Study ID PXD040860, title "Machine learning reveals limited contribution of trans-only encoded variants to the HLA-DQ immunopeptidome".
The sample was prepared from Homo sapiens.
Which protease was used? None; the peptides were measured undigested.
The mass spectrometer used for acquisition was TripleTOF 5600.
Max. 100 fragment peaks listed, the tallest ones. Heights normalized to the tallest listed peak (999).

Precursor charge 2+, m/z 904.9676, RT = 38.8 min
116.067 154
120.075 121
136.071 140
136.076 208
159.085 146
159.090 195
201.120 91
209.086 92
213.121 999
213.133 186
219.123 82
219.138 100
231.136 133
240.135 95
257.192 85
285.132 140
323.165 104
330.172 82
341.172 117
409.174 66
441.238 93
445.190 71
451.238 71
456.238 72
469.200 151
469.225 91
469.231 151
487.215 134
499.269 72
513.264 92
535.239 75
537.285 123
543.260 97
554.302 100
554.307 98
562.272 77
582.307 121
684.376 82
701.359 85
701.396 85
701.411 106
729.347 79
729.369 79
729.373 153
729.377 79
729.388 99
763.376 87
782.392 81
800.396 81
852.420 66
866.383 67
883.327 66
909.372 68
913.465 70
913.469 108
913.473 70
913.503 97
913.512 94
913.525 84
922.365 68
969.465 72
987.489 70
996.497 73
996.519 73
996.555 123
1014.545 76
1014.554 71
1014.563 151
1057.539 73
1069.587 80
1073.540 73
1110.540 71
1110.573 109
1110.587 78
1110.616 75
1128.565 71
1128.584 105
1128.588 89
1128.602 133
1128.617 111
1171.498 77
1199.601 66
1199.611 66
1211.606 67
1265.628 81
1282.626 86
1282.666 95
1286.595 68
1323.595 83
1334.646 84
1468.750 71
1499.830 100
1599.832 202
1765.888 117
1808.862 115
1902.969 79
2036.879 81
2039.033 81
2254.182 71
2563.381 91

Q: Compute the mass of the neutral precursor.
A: 1807.921 Da [(m/z − 1.00728) × 2].

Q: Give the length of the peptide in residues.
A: It contains 16 residues.

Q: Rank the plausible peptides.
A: LSLMHFAITNPGWQPP
Match confidence: 99%

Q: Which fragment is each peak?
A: 213.121 [y2] | 159.090 [immonium W] | 116.067 [y1] | 487.215 [int. MHFA] | 582.307 [b5] | 341.172 [y3] | 1110.573 [b10-H2O] | 554.307 [a5] | 913.503 [b8] | 1282.666 [b12] | 201.120 [b2] | 469.225 [int. SLMH] | 1128.588 [b10] | 800.396 [b7] | 782.392 [b7-H2O] | 1265.628 [b12-NH3] | 729.377 [b6] | 1014.545 [b9] | 996.519 [b9-H2O] | 1468.750 [b13]

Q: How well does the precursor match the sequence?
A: The computed m/z is 904.9613; the error is therefore +7.0 ppm.